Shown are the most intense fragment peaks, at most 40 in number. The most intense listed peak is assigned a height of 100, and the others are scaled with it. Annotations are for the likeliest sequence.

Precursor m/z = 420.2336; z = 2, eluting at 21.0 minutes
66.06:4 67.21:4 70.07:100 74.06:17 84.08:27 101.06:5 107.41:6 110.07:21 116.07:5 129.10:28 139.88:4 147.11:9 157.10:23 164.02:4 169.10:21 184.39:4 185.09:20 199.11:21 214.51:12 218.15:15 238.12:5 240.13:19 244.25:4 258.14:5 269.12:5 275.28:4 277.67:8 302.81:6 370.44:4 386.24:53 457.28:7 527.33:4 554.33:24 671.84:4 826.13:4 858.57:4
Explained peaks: 70.07 = Imm-P; 386.24 = y4; 129.10 = y1-H2O; 84.08 = Imm-K-NH3; 554.33 = y6; 157.10 = int(PS-CO); 199.11 = b2; 169.10 = int(PA); 185.09 = int(PS); 240.13 = int(APA); 74.06 = a1; 218.15 = y2; 147.11 = y1; 277.67 = y6++; 457.28 = y5; 258.14 = a3
Peptide matches:
- TPSPAPAAK: 0.99
PTMs: none | Chemical formula: C37H62N10O12 | Monoisotopic mass: 838.4549 Da | Mass error: -2.6 ppm | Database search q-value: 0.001 | Protein: Actin-binding protein (ABP1, P15891) | Location: 181-189 | Taxon: Saccharomyces cerevisiae | Measured neutral mass: 838.453 Da | Order not shown by the fragments: T1-P2, P6-A7

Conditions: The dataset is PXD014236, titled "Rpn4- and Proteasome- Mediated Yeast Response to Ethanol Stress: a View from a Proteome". The sample under study is from Saccharomyces cerevisiae. Sample details: medium: YPD. Proteins were cut into peptides with trypsin. Tandem mass spectra were obtained on Q Exactive HF.